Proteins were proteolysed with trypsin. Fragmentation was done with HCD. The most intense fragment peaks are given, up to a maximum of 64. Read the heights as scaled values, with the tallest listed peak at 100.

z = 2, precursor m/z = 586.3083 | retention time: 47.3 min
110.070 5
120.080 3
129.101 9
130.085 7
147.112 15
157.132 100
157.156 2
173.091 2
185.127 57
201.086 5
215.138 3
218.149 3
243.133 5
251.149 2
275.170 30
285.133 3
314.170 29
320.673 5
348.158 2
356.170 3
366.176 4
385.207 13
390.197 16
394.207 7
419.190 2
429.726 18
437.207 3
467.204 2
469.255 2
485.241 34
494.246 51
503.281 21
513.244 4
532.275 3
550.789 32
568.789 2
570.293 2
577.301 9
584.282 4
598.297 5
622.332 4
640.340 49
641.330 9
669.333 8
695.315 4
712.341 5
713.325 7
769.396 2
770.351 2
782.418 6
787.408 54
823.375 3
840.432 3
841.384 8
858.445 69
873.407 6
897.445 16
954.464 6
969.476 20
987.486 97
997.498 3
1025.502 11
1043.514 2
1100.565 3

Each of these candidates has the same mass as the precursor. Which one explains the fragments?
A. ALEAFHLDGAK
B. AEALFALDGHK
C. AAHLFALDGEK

Selected: A, ALEAFHLDGAK. The b and y ions that match come to 24 for A, 11 for B and 5 for C.

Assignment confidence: very strong, 99%
Identified fragments:
a2 157.132
y9 987.486
y8 858.445
b2 185.127
y7 787.408
y9++ 494.246
y6 640.340
y9-H2O++ 485.241
y10++ 550.789
y3 275.170
b3 314.170
y5 503.281
y9-H2O 969.476
y8++ 429.726
y4 390.197
b8 897.445
y1 147.112
b4 385.207
b10 1025.502
y1-H2O 129.101
precursor-H2O++ 577.301
b6 669.333
y7++ 394.207
y1-NH3 130.085
b7 782.418
b9 954.464
y6++ 320.673
internal LE 243.133
internal EA 201.086
imm. H 110.070
internal HLD 366.176
y6-H2O 622.332
internal FHLD 513.244
internal LE-CO 215.138
internal AFH 356.170
b5 532.275
imm. F 120.080
y8-H2O 840.432
y10 1100.565
internal FH 285.133
y2 218.149
y7-H2O 769.396
internal AFHL 469.255
internal HL 251.149
internal EA-CO 173.091